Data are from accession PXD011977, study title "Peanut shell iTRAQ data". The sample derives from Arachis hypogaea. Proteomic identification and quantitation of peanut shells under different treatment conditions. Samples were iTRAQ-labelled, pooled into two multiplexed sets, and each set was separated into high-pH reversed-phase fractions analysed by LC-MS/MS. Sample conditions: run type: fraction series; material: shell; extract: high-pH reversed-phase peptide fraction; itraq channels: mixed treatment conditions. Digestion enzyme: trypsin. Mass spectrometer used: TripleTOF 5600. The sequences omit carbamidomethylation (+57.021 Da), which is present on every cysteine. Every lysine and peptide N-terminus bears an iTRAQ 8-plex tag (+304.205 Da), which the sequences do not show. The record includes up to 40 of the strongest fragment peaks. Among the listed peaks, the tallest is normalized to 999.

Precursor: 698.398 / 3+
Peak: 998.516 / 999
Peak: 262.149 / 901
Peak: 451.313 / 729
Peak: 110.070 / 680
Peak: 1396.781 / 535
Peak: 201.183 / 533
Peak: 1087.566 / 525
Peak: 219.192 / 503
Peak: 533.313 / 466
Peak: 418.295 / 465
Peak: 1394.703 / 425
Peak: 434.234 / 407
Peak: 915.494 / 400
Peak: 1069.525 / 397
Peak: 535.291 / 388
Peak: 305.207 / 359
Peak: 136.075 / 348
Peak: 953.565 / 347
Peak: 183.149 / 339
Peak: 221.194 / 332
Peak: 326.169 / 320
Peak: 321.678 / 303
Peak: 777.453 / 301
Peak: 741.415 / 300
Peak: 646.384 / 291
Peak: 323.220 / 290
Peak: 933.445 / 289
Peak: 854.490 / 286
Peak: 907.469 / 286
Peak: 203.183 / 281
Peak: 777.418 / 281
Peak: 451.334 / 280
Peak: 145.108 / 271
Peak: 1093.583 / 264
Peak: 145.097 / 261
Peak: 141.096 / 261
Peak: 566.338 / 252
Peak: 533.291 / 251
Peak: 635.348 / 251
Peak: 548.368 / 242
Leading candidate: HEAVLVAQFDLDK
Assignment confidence: firm
Modified residues: only the fixed ones
Formula: C81[13C]14H153N23[15N]2O27
Share of listed intensity explained: 23%
Cleavages seen: 7 of 12
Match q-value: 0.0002
Measured neutral mass: 2092.172 Da
Order not fixed by the main ion series: H1-A3, Q8-L11
Peak labels:
Peak: 998.516 / 999 ?
Peak: 262.149 / 901 ?
Peak: 451.313 / 729 y1
Peak: 110.070 / 680 Imm-H
Peak: 1396.781 / 535 ?
Peak: 201.183 / 533 ?
Peak: 1087.566 / 525 ?
Peak: 219.192 / 503 ?
Peak: 533.313 / 466 ?
Peak: 418.295 / 465 ?
Peak: 1394.703 / 425 ?
Peak: 434.234 / 407 ?
Peak: 915.494 / 400 ?
Peak: 1069.525 / 397 ?
Peak: 535.291 / 388 y6^2
Peak: 305.207 / 359 ?
Peak: 136.075 / 348 ?
Peak: 953.565 / 347 b6
Peak: 183.149 / 339 ?
Peak: 221.194 / 332 ?
Peak: 326.169 / 320 ?
Peak: 321.678 / 303 b3^2
Peak: 777.453 / 301 ?
Peak: 741.415 / 300 b4
Peak: 646.384 / 291 ?
Peak: 323.220 / 290 ?
Peak: 933.445 / 289 ?
Peak: 854.490 / 286 b5
Peak: 907.469 / 286 ?
Peak: 203.183 / 281 ?
Peak: 777.418 / 281 y4-NH3
Peak: 451.334 / 280 ?
Peak: 145.108 / 271 ?
Peak: 1093.583 / 264 ?
Peak: 145.097 / 261 ?
Peak: 141.096 / 261 ?
Peak: 566.338 / 252 y2
Peak: 533.291 / 251 ?
Peak: 635.348 / 251 ?
Peak: 548.368 / 242 ?